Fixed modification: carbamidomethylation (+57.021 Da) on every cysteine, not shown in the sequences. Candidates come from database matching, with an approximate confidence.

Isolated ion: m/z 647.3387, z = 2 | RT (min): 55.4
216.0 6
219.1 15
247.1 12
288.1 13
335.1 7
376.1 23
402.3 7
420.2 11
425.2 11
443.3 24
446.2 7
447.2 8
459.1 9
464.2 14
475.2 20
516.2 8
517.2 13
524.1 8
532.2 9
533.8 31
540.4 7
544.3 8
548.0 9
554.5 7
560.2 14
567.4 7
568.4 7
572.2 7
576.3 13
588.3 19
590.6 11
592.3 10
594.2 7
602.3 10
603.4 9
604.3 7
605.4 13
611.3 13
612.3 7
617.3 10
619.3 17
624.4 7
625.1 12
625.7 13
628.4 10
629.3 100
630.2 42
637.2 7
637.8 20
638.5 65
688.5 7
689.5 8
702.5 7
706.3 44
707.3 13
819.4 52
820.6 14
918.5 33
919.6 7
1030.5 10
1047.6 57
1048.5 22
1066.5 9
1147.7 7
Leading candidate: FVEVLNQETSK (confidence 0.99)
Mods: none
Formula: C57H92N14O20
Monoisotopic mass: 1292.6612 Da
Precursor mass error: +1.2 ppm
Cleavages seen: 8 of 10
Protein: ATPase, AAA family (MXAN_5666, Q1D0L9)
Specificity: one end was not made by the enzyme
Stretches of unproven order: F1-V2, T9-S10
Fragment ions:
216.0 6 unassigned
219.1 15 a2
247.1 12 b2
288.1 13 unassigned
335.1 7 y3
376.1 23 b3
402.3 7 unassigned
420.2 11 unassigned
425.2 11 unassigned
443.3 24 unassigned
446.2 7 y4-H2O
447.2 8 unassigned
459.1 9 unassigned
464.2 14 y4
475.2 20 b4
516.2 8 unassigned
517.2 13 unassigned
524.1 8 unassigned
532.2 9 unassigned
533.8 31 unassigned
540.4 7 unassigned
544.3 8 unassigned
548.0 9 unassigned
554.5 7 unassigned
560.2 14 unassigned
567.4 7 unassigned
568.4 7 unassigned
572.2 7 unassigned
576.3 13 unassigned
588.3 19 b5
590.6 11 unassigned
592.3 10 y5
594.2 7 unassigned
602.3 10 unassigned
603.4 9 unassigned
604.3 7 unassigned
605.4 13 unassigned
611.3 13 unassigned
612.3 7 unassigned
617.3 10 unassigned
619.3 17 unassigned
624.4 7 unassigned
625.1 12 unassigned
625.7 13 unassigned
628.4 10 unassigned
629.3 100 unassigned
630.2 42 unassigned
637.2 7 unassigned
637.8 20 unassigned
638.5 65 prec-H2O++
688.5 7 unassigned
689.5 8 unassigned
702.5 7 b6
706.3 44 y6
707.3 13 y6 iso1
819.4 52 y7
820.6 14 y7 iso1
918.5 33 y8
919.6 7 y8 iso1
1030.5 10 y9-NH3
1047.6 57 y9
1048.5 22 y9 iso1
1066.5 9 unassigned
1147.7 7 b10

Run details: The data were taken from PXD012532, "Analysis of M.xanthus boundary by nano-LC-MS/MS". The origin of the sample is Myxococcus xanthus DK 1622. Proteolytic enzyme: trypsin. Instrument: LTQ Orbitrap Velos; fragmentation: CID. The fragment scans are low resolution (about ±0.5 m/z).